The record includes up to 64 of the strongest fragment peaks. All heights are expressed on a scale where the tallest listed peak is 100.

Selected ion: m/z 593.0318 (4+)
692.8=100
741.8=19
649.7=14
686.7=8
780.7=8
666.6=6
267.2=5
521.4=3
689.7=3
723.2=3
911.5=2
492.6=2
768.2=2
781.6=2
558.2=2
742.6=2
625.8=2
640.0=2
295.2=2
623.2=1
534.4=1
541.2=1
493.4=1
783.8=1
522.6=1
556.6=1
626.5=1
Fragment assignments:
689.7: y12(2+)
649.7: y17(3+)
692.8: y18(3+) +E
768.2: y7-NH3
267.2: a2
686.7: y18-H2O(3+) or y18-NH3(3+)
741.8: b19(3+) or y19(3+)
Peptide matches:
  FFEARPEDVNPPK[Carbamidomethyl]EDYGSSK (10%)
  FFEARPEDVNPPKED[Carbamidomethyl]YGSSK (10%)
  FFEARPEDVNPPKE[Carbamidomethyl]DYGSSK (10%)
The fragments leave the site open.

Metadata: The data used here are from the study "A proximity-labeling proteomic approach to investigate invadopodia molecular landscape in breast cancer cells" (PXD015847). Sample origin: Homo sapiens. Conditions of this sample: strain: MDA-MB-231; material: cells; extract: avidin pulldown of biotinylated proteins. Proteins were subjected to digestion with trypsin. Instrument | LTQ Orbitrap Velos. Fragment m/z values are accurate only to about 0.5.